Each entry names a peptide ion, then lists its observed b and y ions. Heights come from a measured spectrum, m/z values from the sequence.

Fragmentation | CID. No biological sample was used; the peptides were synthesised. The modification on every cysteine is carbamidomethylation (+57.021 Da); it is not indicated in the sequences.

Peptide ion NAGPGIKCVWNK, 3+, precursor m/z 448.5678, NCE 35
- 131.081,28 [y2++]
- 147.113,164 [y1+]
- 186.087,1572 [b2+]
- 224.121,39 [y3++]
- 243.109,265 [b3+]
- 261.156,179 [y2+]
- 273.655,74 [y4++]
- 340.162,132 [b4+]
- 353.671,190 [y5++]
- 397.183,118 [b5+]
- 399.700,151 [b8++]
- 417.718,302 [y6++]
- 447.235,34 [y3+]
- 449.234,41 [b9++]
- 474.260,117 [y7++]
- 510.267,134 [b6+]
- 542.274,357 [b10++]
- 546.303,242 [y4+]
- 551.297,3821 [y9++]
- 579.808,10000 [y10++]
- 599.295,298 [b11++]
- 615.327,2908 [y11++]
- 638.362,88 [b7+]
- 706.334,77 [y5+]
- 798.393,201 [b8+]
- 834.429,16 [y6+]

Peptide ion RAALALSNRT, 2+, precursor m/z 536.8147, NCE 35
- 228.146,115 [b2+]
- 242.156,33 [b5++]
- 276.167,104 [y2+]
- 295.666,16 [y5++]
- 299.183,497 [b3+]
- 342.214,218 [b7++]
- 387.727,21 [y7++]
- 390.210,222 [y3+]
- 399.235,38 [b8++]
- 412.267,945 [b4+]
- 423.246,8 [y8++]
- 458.764,38 [y9++]
- 477.242,10000 [y4+]
- 477.286,10000 [b9++]
- 483.304,1799 [b5+]
- 590.326,605 [y5+]
- 596.388,3337 [b6+]
- 661.363,803 [y6+]
- 683.420,1294 [b7+]
- 774.447,554 [y7+]
- 797.463,1647 [b8+]
- 845.484,1316 [y8+]
- 916.521,2407 [y9+]
- 953.564,25 [b9+]

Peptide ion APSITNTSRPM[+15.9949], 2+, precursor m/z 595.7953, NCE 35
- 169.097,115 [b2+]
- 256.129,922 [b3+]
- 263.106,3386 [y2+]
- 361.169,20 [y6++]
- 369.213,1249 [b4+]
- 411.692,231 [y7++]
- 419.207,1282 [y3+]
- 464.746,354 [b9++]
- 468.234,87 [y8++]
- 470.261,1107 [b5+]
- 506.239,3696 [y4+]
- 511.750,277 [y9++]
- 513.272,462 [b10++]
- 560.277,5669 [y10++]
- 584.304,575 [b6+]
- 607.287,2551 [y5+]
- 685.352,464 [b7+]
- 721.330,4634 [y6+]
- 772.384,115 [b8+]
- 822.377,10000 [y7+]
- 928.485,4253 [b9+]
- 935.461,1530 [y8+]
- 1022.494,2330 [y9+]
- 1025.537,76 [b10+]
- 1119.546,21 [y10+]

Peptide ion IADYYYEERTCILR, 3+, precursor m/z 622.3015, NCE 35
- 185.128,224 [b2+]
- 281.163,5 [y4++]
- 288.203,7 [y2+]
- 300.155,315 [b3+]
- 401.287,56 [y3+]
- 409.737,135 [y6++]
- 463.219,166 [b4+]
- 474.258,478 [y7++]
- 538.779,216 [y8++]
- 561.318,54 [y4+]
- 602.269,161 [b9++]
- 626.282,11 [b5+]
- 652.793,82 [b10++]
- 662.365,118 [y5+]
- 701.843,2157 [y10++]
- 732.809,46 [b11++]
- 783.375,1379 [y11++]
- 789.345,52 [b6+]
- 789.351,52 [b12++]
- 818.466,15 [y6+]
- 840.888,10000 [y12++]
- 876.406,2532 [y13++]
- 918.388,36 [b7+]
- 947.509,16 [y7+]
- 1047.431,13 [b8+]
- 1076.552,8 [y8+]
- 1203.532,9 [b9+]

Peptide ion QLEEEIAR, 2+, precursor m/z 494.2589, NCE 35
- 175.119,1301 [y1+]
- 242.150,1184 [b2+]
- 246.156,10000 [y2+]
- 309.166,125 [y5++]
- 359.240,5474 [y3+]
- 371.193,677 [b3+]
- 373.688,1670 [y6++]
- 430.230,175 [y7++]
- 488.283,4243 [y4+]
- 617.325,4741 [y5+]
- 629.278,250 [b5+]
- 742.362,405 [b6+]
- 746.368,3716 [y6+]
- 813.399,253 [b7+]
- 859.452,98 [y7+]

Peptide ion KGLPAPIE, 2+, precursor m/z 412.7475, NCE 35
- 148.060,3293 [y1+]
- 186.124,59 [b2+]
- 234.152,5 [b5++]
- 261.145,259 [y2+]
- 282.679,2139 [b6++]
- 299.208,1115 [b3+]
- 339.221,1039 [b7++]
- 358.197,2617 [y3+]
- 396.261,303 [b4+]
- 429.234,286 [y4+]
- 467.298,3411 [b5+]
- 526.287,1417 [y5+]
- 564.350,638 [b6+]
- 639.371,98 [y6+]
- 677.434,10000 [b7+]
- 696.393,33 [y7+]

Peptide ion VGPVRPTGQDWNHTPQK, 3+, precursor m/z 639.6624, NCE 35
- 237.140,48 [y4++]
- 254.150,208 [b3+]
- 255.163,50 [b5++]
- 275.171,1144 [y2+]
- 305.669,793 [y5++]
- 353.218,622 [b4+]
- 354.214,1213 [b7++]
- 362.690,807 [y6++]
- 372.224,6128 [y3+]
- 446.754,3736 [b9++]
- 455.730,4253 [y7++]
- 473.272,3408 [y4+]
- 504.267,1289 [b10++]
- 509.319,1511 [b5+]
- 513.244,1966 [y8++]
- 577.273,910 [y9++]
- 597.307,1251 [b11++]
- 605.784,741 [y10++]
- 610.331,3465 [y5+]
- 654.328,849 [b12++]
- 656.307,318 [y11++]
- 704.834,733 [y12++]
- 707.420,871 [b7+]
- 722.858,4320 [b13++]
- 724.374,2736 [y6+]
- 764.441,3478 [b8+]
- 773.381,7788 [b14++]
- 782.884,461 [y13++]
- 821.908,428 [b15++]
- 832.419,1138 [y14++]
- 880.945,6710 [y15++]
- 885.937,9804 [b16++]
- 892.500,2806 [b9+]
- 909.456,10000 [y16++]
- 910.453,3972 [y7+]
- 1007.527,4902 [b10+]
- 1025.480,1029 [y8+]
- 1193.606,492 [b11+]
- 1210.560,257 [y10+]
- 1307.649,673 [b12+]
- 1408.660,70 [y12+]
- 1444.708,70 [b13+]
- 1545.756,82 [b14+]

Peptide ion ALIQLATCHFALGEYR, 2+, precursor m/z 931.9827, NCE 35
- 298.213,416 [b3+]
- 338.182,3723 [y2+]
- 426.271,1163 [b4+]
- 467.225,463 [y3+]
- 524.246,5117 [y4+]
- 539.355,1101 [b5+]
- 578.303,85 [b10++]
- 610.392,1315 [b6+]
- 627.290,792 [y10++]
- 637.330,3054 [y5+]
- 662.809,1011 [y11++]
- 670.363,370 [b12++]
- 698.874,42 [b13++]
- 708.367,6021 [y6+]
- 711.440,736 [b7+]
- 719.351,2673 [y12++]
- 763.395,429 [b14++]
- 783.380,2878 [y13++]
- 839.922,7891 [y14++]
- 855.436,6694 [y7+]
- 871.471,997 [b8+]
- 896.464,3381 [y15++]
- 992.495,6592 [y8+]
- 1008.530,2185 [b9+]
- 1152.526,5840 [y9+]
- 1155.598,4277 [b10+]
- 1226.635,2917 [b11+]
- 1253.573,9502 [y10+]
- 1324.610,10000 [y11+]
- 1339.719,4314 [b12+]
- 1396.741,432 [b13+]
- 1437.694,2986 [y12+]
- 1525.783,2283 [b14+]
- 1565.753,932 [y13+]
- 1678.837,51 [y14+]
- 1688.846,739 [b15+]

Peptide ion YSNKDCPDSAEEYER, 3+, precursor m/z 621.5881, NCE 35
- 175.119,144 [y1+]
- 234.116,35 [y3++]
- 247.124,60 [b4++]
- 251.103,1235 [b2+]
- 298.637,24 [y4++]
- 304.162,789 [y2+]
- 363.159,330 [y5++]
- 365.146,153 [b3+]
- 384.653,452 [b6++]
- 398.677,269 [y6++]
- 433.179,331 [b7++]
- 442.193,666 [y7++]
- 467.225,4089 [y3+]
- 490.693,4883 [b8++]
- 493.241,390 [b4+]
- 534.209,2150 [b9++]
- 548.233,4167 [y9++]
- 569.727,4207 [b10++]
- 596.267,6177 [y4+]
- 608.267,1390 [b5+]
- 628.248,475 [y10++]
- 634.248,1780 [b11++]
- 685.762,352 [y11++]
- 698.770,2410 [b12++]
- 725.310,10000 [y5+]
- 749.809,521 [y12++]
- 768.298,4543 [b6+]
- 780.301,585 [b13++]
- 796.347,3945 [y6+]
- 806.831,8438 [y13++]
- 844.823,438 [b14++]
- 850.347,4917 [y14++]
- 865.351,351 [b7+]
- 883.379,4009 [y7+]
- 980.378,1100 [b8+]
- 998.406,578 [y8+]
- 1067.410,505 [b9+]
- 1095.459,594 [y9+]
- 1138.447,562 [b10+]
- 1255.490,38 [y10+]
- 1267.490,43 [b11+]
- 1370.516,41 [y11+]
- 1396.532,5 [b12+]

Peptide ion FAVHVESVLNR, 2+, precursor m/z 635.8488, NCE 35
- 219.113,517 [b2+]
- 277.658,42 [b5++]
- 289.162,364 [y2+]
- 318.181,215 [b3+]
- 342.179,35 [b6++]
- 359.198,35 [y6++]
- 385.695,134 [b7++]
- 402.246,807 [y3+]
- 435.229,109 [b8++]
- 455.240,2302 [b4+]
- 477.262,10000 [y8++]
- 501.314,603 [y4+]
- 526.796,3181 [y9++]
- 554.309,3374 [b5+]
- 562.315,945 [y10++]
- 588.346,2827 [y5+]
- 683.351,1003 [b6+]
- 717.389,9536 [y6+]
- 770.383,325 [b7+]
- 816.457,7896 [y7+]
- 869.452,402 [b8+]
- 953.516,2688 [y8+]
- 982.536,418 [b9+]
- 1052.585,365 [y9+]
- 1096.579,172 [b10+]
- 1123.622,34 [y10+]

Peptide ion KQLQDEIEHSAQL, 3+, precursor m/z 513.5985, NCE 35
- 249.655,13 [b4++]
- 257.161,22 [b2+]
- 260.160,94 [y2+]
- 278.148,2 [y5++]
- 307.169,16 [b5++]
- 370.245,33 [b3+]
- 371.690,184 [b6++]
- 399.211,44 [y7++]
- 418.230,21 [y4+]
- 428.232,357 [b7++]
- 492.753,598 [b8++]
- 498.303,87 [b4+]
- 521.246,4 [y9++]
- 555.289,14 [y5+]
- 561.283,88 [b9++]
- 585.275,11 [y10++]
- 604.799,69 [b10++]
- 613.330,35 [b5+]
- 640.318,917 [b11++]
- 641.817,31 [y11++]
- 684.331,100 [y6+]
- 704.347,10000 [b12++]
- 705.847,1304 [y12++]
- 742.373,215 [b6+]
- 797.415,38 [y7+]
- 855.457,14 [b7+]
- 1279.628,5 [b11+]